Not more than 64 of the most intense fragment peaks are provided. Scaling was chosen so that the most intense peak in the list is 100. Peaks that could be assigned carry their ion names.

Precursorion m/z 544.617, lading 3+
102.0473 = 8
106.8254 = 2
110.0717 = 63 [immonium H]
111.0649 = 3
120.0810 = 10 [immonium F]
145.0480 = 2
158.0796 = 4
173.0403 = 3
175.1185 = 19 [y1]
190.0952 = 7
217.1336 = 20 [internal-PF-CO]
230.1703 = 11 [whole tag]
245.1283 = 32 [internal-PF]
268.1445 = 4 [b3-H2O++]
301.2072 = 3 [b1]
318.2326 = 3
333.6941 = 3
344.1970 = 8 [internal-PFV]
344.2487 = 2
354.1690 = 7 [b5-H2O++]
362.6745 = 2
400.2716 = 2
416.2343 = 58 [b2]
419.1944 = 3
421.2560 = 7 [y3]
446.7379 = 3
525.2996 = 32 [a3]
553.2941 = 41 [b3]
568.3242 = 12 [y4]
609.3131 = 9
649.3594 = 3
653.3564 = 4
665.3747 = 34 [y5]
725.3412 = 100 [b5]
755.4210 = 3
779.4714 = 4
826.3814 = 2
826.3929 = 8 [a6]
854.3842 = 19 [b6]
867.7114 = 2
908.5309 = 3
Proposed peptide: [+229.1629]-ADHGDELPFVFR (high, 99%)
Mods: a TMT 6/10/11-plex tag on the N-terminus
Bonds covered: 9 of 11
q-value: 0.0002
Source protein: Cocaine esterase (CES2, O00748)
Neutral mass: 1630.829 Da
Residues whose order the peaks leave open: G4-D5, V10-F11

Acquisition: Sample organism: Homo sapiens. Recorded for this sample: material: secretome (cell culture supernatant). Digestion protease: trypsin. Data acquired on Q Exactive.